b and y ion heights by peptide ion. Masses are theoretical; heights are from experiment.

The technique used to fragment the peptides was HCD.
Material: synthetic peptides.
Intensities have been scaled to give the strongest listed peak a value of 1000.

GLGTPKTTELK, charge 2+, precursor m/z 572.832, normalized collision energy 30
147.113   323 (y1)
171.113   235 (b2)
228.134   162 (b3)
260.197   441 (y2)
329.182   221 (b4)
408.745   235 (y7++)
459.269   74 (y8++)
487.779   147 (y9++)
490.287   15 (y4)
544.322   44 (y10++)
591.335   103 (y5)
719.430   59 (y6)
816.483   1000 (y7)
885.468   368 (b9)
917.530   44 (y8)
974.552   368 (y9)
998.552   132 (b10)

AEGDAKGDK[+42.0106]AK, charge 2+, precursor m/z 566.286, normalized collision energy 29
147.113   200 (y1)
201.087   390 (b2)
218.150   50 (y2)
258.108   40 (b3)
373.135   200 (b4)
380.222   270 (y7++)
388.255   190 (y3)
437.735   130 (y8++)
444.173   110 (b5)
466.246   1000 (y9++)
503.282   50 (y4)
530.767   350 (y10++)
560.304   560 (y5)
572.267   40 (b6)
688.399   260 (y6)
744.316   140 (b8)
759.436   300 (y7)
914.421   40 (b9)
931.484   500 (y9)
985.458   110 (b10)

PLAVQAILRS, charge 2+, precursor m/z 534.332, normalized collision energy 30
106.050   50 (y1)
211.144   550 (b2)
282.181   550 (b3)
375.235   100 (y3)
381.250   150 (b4)
481.811   150 (b9++)
488.319   100 (y4)
509.308   50 (b5)
559.356   250 (y5)
687.415   600 (y6)
786.483   350 (y7)
857.520   1000 (y8)
970.604   250 (y9)

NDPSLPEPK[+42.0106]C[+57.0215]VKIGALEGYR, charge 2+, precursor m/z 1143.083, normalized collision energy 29
175.119   40 (y1)
230.077   90 (b2)
327.130   90 (b3)
395.204   130 (y3)
414.162   110 (b4)
527.246   170 (b5)
637.330   50 (y5)
708.367   20 (y6)
718.390   10 (y12++)
753.341   70 (b7)
765.389   240 (y7)
766.916   680 (y13++)
878.473   140 (y8)
879.964   870 (y15++)
881.464   20 (b16++)
936.506   150 (y16++)
980.022   10 (y17++)
1006.568   150 (y9)
1028.548   1000 (y18++)
1086.062   20 (y19++)
1105.636   50 (y10)
1265.667   90 (y11)
1532.825   280 (y13)
1661.868   50 (y14)
1758.921   340 (y15)

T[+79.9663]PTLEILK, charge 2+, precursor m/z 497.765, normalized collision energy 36
147.113   1000 (y1)
260.197   600 (y2)
279.074   30 (b2)
308.207   20 (y5++)
373.281   310 (y3)
407.258   150 (y7++)
502.324   560 (y4)
615.408   330 (y5)
716.455   260 (y6)
813.508   160 (y7)

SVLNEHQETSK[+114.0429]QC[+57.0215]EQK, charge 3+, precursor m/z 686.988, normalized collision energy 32
147.113   90 (y1)
187.108   430 (b2)
275.171   100 (y2)
300.192   30 (b3)
404.214   50 (y3)
561.764   20 (y8++)
564.245   230 (y4)
680.336   20 (b6)
692.303   190 (y5)
758.844   280 (y11++)
823.365   120 (y12++)
880.387   460 (y13++)
934.441   110 (y6)
936.929   1000 (y14++)
937.437   910 (b8)
986.463   50 (y15++)
1021.473   140 (y7)
1038.485   50 (b9)
1122.521   150 (y8)
1251.563   140 (y9)
1379.622   80 (y10)